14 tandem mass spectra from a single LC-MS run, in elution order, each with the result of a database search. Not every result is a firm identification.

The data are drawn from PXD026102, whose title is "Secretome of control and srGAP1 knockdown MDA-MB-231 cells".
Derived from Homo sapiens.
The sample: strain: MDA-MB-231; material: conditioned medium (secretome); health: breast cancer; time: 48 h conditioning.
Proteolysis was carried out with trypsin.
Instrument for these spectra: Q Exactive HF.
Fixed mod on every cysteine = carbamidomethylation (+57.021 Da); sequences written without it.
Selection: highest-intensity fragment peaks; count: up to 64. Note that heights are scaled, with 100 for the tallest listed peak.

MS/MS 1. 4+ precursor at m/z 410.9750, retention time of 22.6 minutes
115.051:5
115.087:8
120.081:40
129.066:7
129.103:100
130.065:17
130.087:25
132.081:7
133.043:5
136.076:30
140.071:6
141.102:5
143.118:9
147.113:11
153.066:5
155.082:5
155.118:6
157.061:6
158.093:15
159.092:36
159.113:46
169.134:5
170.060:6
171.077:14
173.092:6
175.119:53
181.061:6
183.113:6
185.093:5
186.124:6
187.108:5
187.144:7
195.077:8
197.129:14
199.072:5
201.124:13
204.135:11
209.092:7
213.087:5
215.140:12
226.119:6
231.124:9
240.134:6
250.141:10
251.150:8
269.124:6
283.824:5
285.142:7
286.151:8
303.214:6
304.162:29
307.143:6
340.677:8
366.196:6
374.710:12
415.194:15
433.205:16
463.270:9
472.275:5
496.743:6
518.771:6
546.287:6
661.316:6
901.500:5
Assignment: KHINTWVAEKTEGK, weak, 60%
Fragment matches:
129.10  y1-H2O
130.09  y1-NH3
147.11  y1
159.09  imm. W
186.12  y2-H2O
187.11  y2-NH3
204.14  y2
231.12  y6 3+

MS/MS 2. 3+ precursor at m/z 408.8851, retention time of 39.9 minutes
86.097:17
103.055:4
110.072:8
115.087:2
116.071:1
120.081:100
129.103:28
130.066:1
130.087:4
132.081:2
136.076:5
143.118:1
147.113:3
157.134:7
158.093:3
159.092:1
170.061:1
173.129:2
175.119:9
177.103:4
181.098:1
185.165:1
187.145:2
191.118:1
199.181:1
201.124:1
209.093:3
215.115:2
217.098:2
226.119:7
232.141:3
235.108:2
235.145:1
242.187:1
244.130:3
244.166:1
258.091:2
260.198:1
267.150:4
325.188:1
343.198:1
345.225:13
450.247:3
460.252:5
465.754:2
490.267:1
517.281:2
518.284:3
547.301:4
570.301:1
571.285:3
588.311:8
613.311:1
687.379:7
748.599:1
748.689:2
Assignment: FFDKVQDLGR, very strong, 99%
Modifications: none | Calculated monoisotopic mass: 1223.6299 Da | Error: +2.9 ppm
Fragment matches:
86.10  imm. L/I
120.08  imm. F
158.09  y1-NH3
175.12  y1
215.12  y2-NH3
232.14  y2
244.13  int DK
267.15  a2
343.20  int DKV
345.23  y3
460.25  y4
465.75  y8 2+
490.27  int FDKV
570.30  y5-H2O
571.29  y5-NH3
588.31  y5
687.38  y6

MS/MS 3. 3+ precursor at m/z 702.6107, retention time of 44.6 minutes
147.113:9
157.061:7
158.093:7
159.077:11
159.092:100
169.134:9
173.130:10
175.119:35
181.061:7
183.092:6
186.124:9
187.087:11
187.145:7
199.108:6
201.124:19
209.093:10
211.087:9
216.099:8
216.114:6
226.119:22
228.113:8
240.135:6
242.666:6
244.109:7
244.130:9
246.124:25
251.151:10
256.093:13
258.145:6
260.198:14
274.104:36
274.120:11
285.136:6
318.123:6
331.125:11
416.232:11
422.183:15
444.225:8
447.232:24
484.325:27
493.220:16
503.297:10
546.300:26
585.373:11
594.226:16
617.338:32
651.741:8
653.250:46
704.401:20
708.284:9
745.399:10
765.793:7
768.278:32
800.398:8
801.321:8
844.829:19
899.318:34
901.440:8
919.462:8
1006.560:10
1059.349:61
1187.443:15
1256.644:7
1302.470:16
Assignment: GSSWSADLDKCMDCASCR, very strong, 99%
Modifications: only the fixed ones | Calculated monoisotopic mass: 2104.8071 Da | Error: +1.5 ppm | From protein: Tumor necrosis factor receptor superfamily member 12A (TNFRSF12A, Q9NP84)
Fragment matches:
158.09  y1-NH3
159.08  int SA
159.09  imm. W
175.12  y1
244.13  int DK
246.12  int SW-CO
256.09  int SAD-H2O
274.10  int SAD
274.12  int SW
318.12  y2-NH3
422.18  y3
493.22  y4
594.23  y9 2+
651.74  y10 2+
653.25  y5
708.28  y11 2+
765.79  y12 2+
768.28  y6
801.32  y13 2+
844.83  y14 2+
899.32  y7
1059.35  y8
1187.44  y9
1302.47  y10

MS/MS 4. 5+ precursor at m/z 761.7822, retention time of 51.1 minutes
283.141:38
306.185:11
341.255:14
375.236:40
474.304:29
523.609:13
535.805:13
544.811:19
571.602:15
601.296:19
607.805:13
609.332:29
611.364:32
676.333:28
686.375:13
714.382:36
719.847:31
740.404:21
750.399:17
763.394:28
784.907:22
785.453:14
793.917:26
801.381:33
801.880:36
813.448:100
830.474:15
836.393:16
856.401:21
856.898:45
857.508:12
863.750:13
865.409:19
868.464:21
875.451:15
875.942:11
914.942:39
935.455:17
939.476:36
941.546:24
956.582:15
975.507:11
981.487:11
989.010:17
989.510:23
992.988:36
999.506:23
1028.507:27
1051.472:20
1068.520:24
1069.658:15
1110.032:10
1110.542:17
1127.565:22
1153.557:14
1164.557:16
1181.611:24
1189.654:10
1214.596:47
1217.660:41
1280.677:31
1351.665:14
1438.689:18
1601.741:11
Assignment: LSRDELVKFEPGQSYAGVVQYSHSQMQEHVSLR, very strong, 99%
Modifications: none | Calculated monoisotopic mass: 3803.8690 Da | Error: +1.5 ppm | From protein: Collagen alpha-1(VI) chain (COL6A1, P12109)
Fragment matches:
283.14  int PGQ
306.19  y5 2+
341.26  int LVK
375.24  y3
474.30  y4
535.81  b9-H2O 2+
544.81  b9 2+
601.30  b5
607.81  y10 2+
609.33  b10 2+
611.36  y5
676.33  y11 2+
686.38  b12 2+
714.38  b6
719.85  y12 2+
740.40  y6
750.40  b13 2+
784.91  b14-H2O 2+
785.45  a7
793.92  b14 2+
801.38  y13 2+
801.88  y13 2+ isotope
813.45  b7
856.40  y14-H2O 2+
856.90  y14-NH3 2+
865.41  y14 2+
868.46  y7
875.45  b15 2+
914.94  y15 2+
939.48  b17 2+
941.55  b8
981.49  y8-H2O
989.01  b18 2+
989.51  b18 2+ isotope
992.99  y17 2+
999.51  y8
1028.51  y18 2+
1110.03  y19 2+
1110.54  y9-NH3
1127.57  y9
1153.56  y20 2+
1189.65  a10
1214.60  y10
1217.66  b10
1351.67  y11
1438.69  y12
1601.74  y13

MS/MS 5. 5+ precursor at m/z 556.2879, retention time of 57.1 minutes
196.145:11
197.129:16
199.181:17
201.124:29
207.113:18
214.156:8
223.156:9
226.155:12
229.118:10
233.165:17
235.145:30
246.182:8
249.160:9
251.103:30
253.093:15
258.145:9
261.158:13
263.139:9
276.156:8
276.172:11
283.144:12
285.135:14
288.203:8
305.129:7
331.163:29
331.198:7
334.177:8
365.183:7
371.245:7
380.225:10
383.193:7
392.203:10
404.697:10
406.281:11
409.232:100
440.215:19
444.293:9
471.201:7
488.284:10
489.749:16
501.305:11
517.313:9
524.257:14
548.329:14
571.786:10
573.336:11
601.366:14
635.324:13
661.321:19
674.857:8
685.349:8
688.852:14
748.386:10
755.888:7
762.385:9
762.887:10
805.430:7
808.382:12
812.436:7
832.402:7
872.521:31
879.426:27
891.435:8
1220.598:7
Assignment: KFLQTQDDRPFFLYVAFHDPHR, strong, 90%
Modifications: none | Calculated monoisotopic mass: 2776.3874 Da | Error: +5.6 ppm | From protein: N-sulphoglucosamine sulphohydrolase (SGSH, P51688)
Fragment matches:
276.17  b2
331.16  y5 2+
334.18  int YVA
371.25  b3-H2O
392.20  y3-NH3
404.70  y6 2+
409.23  y3
440.22  y7 2+
471.20  int AFHD
489.75  y8 2+
517.31  b4
524.26  y4
661.32  y5
688.85  b11 2+
762.39  b12 2+
762.89  b12 2+ isotope
808.38  y6
879.43  y7

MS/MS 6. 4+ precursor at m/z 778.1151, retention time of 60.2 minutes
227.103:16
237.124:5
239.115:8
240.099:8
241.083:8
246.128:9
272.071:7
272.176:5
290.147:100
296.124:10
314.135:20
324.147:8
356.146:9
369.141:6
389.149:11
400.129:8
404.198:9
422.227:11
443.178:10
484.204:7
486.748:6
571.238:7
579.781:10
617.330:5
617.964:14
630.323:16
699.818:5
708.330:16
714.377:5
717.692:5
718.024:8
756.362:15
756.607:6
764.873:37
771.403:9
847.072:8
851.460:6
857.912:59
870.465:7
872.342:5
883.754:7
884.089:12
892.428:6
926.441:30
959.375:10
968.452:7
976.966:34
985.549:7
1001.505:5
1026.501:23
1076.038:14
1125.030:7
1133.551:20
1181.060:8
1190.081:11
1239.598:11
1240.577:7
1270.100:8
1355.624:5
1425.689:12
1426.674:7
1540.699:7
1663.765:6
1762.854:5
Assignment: SPEEQCLDVVTHWIQEGEEGRPKDDR, very strong, 99%
Modifications: only the fixed ones | Calculated monoisotopic mass: 3108.4207 Da | Error: +3.4 ppm | From protein: Urokinase plasminogen activator surface receptor (PLAUR, Q03405)
Fragment matches:
227.10  int PE
239.12  int TH
290.15  y2
296.12  b3-H2O
314.14  b3
324.15  int HW
356.15  int PEE
389.15  int CLD
422.23  y7 2+
443.18  b4
484.20  int PEEQ
486.75  y8 2+
571.24  b5
579.78  y10 2+
617.96  y15 3+
630.32  y5
699.82  y12-NH3 2+
708.33  y12 2+
717.69  y18 3+
718.02  y18 3+ isotope
756.36  y13-NH3 2+
764.87  y13 2+
847.07  y21 3+
857.91  y14 2+
926.44  y15 2+
959.38  b8
968.45  y16-NH3 2+
976.97  y16 2+
1026.50  y17 2+
1076.04  y18 2+
1125.03  y19-NH3 2+
1133.55  y19 2+
1190.08  y20 2+
1270.10  y21 2+

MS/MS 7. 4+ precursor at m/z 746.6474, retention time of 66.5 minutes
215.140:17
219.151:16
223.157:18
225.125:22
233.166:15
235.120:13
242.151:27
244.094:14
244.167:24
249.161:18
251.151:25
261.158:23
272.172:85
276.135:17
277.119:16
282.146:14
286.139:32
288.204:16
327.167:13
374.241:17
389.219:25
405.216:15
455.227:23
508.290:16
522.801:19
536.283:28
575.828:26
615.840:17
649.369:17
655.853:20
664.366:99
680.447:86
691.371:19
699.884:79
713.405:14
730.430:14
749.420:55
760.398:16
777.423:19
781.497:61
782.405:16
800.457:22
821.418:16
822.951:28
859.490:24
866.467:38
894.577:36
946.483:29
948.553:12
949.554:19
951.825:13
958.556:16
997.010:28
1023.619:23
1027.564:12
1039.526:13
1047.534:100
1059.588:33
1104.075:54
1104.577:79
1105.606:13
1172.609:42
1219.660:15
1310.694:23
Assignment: LQDGLLHITTCSFVAPWNSLSLAQRR, very strong, 99%
Modifications: only the fixed ones | Calculated monoisotopic mass: 2982.5498 Da | Error: +3.6 ppm | From protein: Metalloproteinase inhibitor 1 (TIMP1, P01033)
Fragment matches:
215.14  y5 3+
223.16  int LH-CO
225.13  b2-NH3
242.15  b2
244.09  int QD
251.15  int LH
286.14  int DGL
389.22  b7 2+
405.22  int SFVA
522.80  y9 2+
615.84  y10 2+
655.85  y11-NH3 2+
664.37  y11 2+
691.37  y12-NH3 2+
699.88  y12 2+
713.41  y6-NH3
730.43  y6
749.42  y13 2+
760.40  b7-NH3
777.42  b7
822.95  y14 2+
866.47  y15 2+
946.48  y16 2+
997.01  y17 2+
1027.56  y9-NH3
1047.53  y18 2+
1104.08  y19 2+
1104.58  y19 2+ isotope
1172.61  y20 2+
1310.69  y11-NH3

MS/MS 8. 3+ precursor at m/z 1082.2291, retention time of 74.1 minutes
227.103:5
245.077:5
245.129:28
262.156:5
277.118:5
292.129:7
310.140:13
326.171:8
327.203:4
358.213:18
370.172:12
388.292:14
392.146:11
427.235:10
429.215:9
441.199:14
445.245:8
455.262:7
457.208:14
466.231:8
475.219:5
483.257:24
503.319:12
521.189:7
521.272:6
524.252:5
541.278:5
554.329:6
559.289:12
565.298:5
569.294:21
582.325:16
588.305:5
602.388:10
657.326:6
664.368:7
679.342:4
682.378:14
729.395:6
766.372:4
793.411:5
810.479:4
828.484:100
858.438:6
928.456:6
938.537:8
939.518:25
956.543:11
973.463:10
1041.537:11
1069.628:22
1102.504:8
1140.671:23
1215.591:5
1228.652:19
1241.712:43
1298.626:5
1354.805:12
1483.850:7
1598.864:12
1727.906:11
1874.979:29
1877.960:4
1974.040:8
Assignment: ETPFLSNPGTNLVFEDEITALQPEVDKLK, very strong, 99%
Modifications: none | Calculated monoisotopic mass: 3243.6551 Da | Error: +3.2 ppm | From protein: 5'-nucleotidase (NT5E, P21589)
Fragment matches:
227.10  int PE
245.08  int ED
245.13  int PF
277.12  int FE
310.14  b3-H2O
326.17  int PEV
327.20  int NLV
358.21  int PFL
370.17  int NPGT
388.29  y3
392.15  int FED
441.20  int PEVD
445.25  int PFLS
457.21  b4-H2O
475.22  b4
483.26  int PGTNL
503.32  y4
521.19  int FEDE
559.29  int PFLSN
569.29  int PEVDK
582.33  int PGTNLV
588.31  b5
602.39  y5
657.33  b6-H2O
682.38  int PEVDKL
810.48  y7-H2O
828.48  y7
938.54  y8-H2O
939.52  y8-NH3
956.54  y8
1069.63  y9
1140.67  y10
1228.65  y22 2+
1241.71  y11
1354.81  y12
1483.85  y13
1598.86  y14
1727.91  y15
1874.98  y16
1974.04  y17

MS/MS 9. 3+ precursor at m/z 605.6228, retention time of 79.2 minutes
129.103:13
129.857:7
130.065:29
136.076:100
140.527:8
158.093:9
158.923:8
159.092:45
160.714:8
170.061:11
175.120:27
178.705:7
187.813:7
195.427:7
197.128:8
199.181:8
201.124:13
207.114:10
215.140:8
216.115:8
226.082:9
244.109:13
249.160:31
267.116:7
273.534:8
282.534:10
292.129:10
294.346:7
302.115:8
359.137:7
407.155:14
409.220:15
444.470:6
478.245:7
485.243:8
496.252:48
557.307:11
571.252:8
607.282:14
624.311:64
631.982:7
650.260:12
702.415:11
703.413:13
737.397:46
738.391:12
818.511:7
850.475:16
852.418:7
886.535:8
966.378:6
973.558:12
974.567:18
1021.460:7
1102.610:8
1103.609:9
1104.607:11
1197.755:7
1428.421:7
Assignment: YQDWGWEILQSFSR, very strong, 99%
Modifications: none | Calculated monoisotopic mass: 1813.8424 Da | Error: +2.3 ppm | From protein: Endoplasmic reticulum mannosyl-oligosaccharide 1,2-alpha-mannosidase (MAN1B1, Q9UKM7)
Fragment matches:
136.08  imm. Y
158.09  y1-NH3
159.09  imm. W
175.12  y1
216.12  int WG-CO
244.11  int WG
292.13  b2
302.12  int DW
359.14  int DWG
407.16  b3
409.22  y3
478.25  y4-H2O
496.25  y4
607.28  y5-NH3
624.31  y5
650.26  b5
737.40  y6
850.48  y7

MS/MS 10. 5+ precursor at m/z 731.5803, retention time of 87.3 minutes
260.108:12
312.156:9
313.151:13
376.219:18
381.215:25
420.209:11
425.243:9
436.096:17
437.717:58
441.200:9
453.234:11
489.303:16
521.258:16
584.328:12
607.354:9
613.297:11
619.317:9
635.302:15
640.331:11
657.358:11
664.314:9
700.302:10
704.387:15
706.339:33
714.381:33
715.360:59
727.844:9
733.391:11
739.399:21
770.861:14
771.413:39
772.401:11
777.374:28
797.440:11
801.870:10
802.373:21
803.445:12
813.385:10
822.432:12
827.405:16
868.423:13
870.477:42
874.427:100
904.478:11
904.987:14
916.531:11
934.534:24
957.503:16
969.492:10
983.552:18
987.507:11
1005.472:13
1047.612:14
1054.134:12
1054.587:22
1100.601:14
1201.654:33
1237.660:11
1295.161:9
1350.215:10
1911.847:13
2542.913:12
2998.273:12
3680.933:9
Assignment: QMVETELKLICCDILDVLDKHLIPAANTGESK, strong, 90%
Modifications: only the fixed ones | Calculated monoisotopic mass: 3652.8514 Da | Error: +3.7 ppm | From protein: 14-3-3 protein epsilon (YWHAE, P62258)
Fragment matches:
260.11  b2
420.21  y4
436.10  int CCD
437.72  y9 2+
521.26  y5
584.33  b10-H2O 2+
635.30  y6
700.30  b6-H2O
706.34  y7
777.37  y8
797.44  y15 2+
801.87  b13-H2O 2+
802.37  b13-NH3 2+
813.39  b7-H2O
874.43  y9
904.48  y17 2+
904.99  y17 2+ isotope
969.49  y10-H2O
987.51  y10
1100.60  y11
1237.66  y12

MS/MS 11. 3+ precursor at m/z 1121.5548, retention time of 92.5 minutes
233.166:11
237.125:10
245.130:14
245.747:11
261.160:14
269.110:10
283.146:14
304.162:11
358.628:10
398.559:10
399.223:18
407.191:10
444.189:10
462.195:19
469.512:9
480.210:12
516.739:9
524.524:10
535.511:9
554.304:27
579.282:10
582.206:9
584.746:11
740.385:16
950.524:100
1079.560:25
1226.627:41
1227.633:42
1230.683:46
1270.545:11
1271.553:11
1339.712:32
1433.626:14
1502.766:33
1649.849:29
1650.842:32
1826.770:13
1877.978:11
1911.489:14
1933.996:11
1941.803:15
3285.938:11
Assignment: TGSSFVGEFFNQQGNIFYLFEPLWHIER, strong, 90%
Modifications: none | Calculated monoisotopic mass: 3361.6196 Da | Error: +6.8 ppm | From protein: Carbohydrate sulfotransferase 3 (CHST3, Q7LGC8)
Fragment matches:
233.17  int IF-CO
261.16  int IF
304.16  y2
462.20  b5-H2O
480.21  b5
554.30  y4
579.28  b6
740.39  y5
950.52  y7
1079.56  y8
1226.63  y9
1227.63  y9 isotope
1339.71  y10
1502.77  y11
1649.85  y12
1650.84  y12 isotope
1934.00  y15

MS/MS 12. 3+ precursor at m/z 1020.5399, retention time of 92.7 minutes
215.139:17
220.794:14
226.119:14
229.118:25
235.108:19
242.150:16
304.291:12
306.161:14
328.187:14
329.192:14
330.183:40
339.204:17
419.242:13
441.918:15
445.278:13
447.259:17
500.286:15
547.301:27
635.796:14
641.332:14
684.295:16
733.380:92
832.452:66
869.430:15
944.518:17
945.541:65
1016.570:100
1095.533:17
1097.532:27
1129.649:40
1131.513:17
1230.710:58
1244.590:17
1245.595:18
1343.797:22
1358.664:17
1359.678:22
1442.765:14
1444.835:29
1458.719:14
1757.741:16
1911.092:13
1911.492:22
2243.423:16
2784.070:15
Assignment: FSLVGIGGQDLNDGNQTLTLALVWQLMR, strong, 90%
Modifications: none | Calculated monoisotopic mass: 3058.5910 Da | Error: +2.2 ppm | From protein: Plastin-3 (PLS3, P13797)
Fragment matches:
215.14  int TL
229.12  int DL
235.11  b2
242.15  int QL
306.16  y2
330.18  b3-H2O
419.24  y3
447.26  b4
547.30  y4
733.38  y5
832.45  y6
945.54  y7
1016.57  y8
1129.65  y9
1230.71  y10
1343.80  y11
1444.84  y12

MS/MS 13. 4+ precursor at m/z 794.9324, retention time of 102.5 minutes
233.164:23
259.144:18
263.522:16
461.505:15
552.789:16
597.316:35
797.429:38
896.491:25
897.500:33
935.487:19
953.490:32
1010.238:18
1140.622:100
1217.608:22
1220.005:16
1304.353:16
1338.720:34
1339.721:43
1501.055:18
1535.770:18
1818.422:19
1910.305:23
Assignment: GIGDEALPTVLVGVFIEQPTPFVSLFFQR, weak, 60%
Fragment matches:
597.32  y4
797.43  y6
896.49  y7
935.49  b10-H2O
953.49  b10
1140.62  y9
1338.72  y11
1339.72  y11 isotope

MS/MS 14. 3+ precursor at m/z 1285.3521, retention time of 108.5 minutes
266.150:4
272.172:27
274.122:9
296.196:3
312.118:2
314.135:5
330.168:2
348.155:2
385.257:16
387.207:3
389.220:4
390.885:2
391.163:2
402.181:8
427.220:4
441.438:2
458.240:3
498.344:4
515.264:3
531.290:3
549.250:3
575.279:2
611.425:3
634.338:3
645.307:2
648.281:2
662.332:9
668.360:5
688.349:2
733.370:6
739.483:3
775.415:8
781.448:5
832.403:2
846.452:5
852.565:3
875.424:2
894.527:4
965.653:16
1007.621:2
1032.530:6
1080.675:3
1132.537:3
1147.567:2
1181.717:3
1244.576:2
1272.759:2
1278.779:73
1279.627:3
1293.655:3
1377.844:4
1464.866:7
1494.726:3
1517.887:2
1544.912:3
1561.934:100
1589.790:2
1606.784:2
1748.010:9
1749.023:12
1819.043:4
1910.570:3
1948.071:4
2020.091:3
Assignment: LCLQFLAWNFEALTQAEAWPSVPTDLLQLLLPR, very strong, 99%
Modifications: only the fixed ones | Calculated monoisotopic mass: 3853.0277 Da | Error: +1.8 ppm | From protein: Galectin-3-binding protein (LGALS3BP, Q08380)
Fragment matches:
272.17  y2
274.12  b2
314.14  int PTD
330.17  int TDL
348.16  int FEA
385.26  y3
387.21  b3
389.22  int LQF
391.16  int NFE
402.18  int CLQ
427.22  int PTDL
498.34  y4
515.26  b4
549.25  int CLQF
611.43  y5
634.34  a5
645.31  b5-NH3
662.33  b5
668.36  int PTDLLQ
739.48  y6
775.42  b6
846.45  b7
852.57  y7
965.65  y8
1032.53  b8
1080.68  y9
1181.72  y10
1278.78  y11
1293.66  b10
1377.84  y12
1464.87  y13
1544.91  y14-NH3
1561.93  y14
1589.79  b13-NH3
1748.01  y15
1749.02  y15 isotope
1819.04  y16
1948.07  y17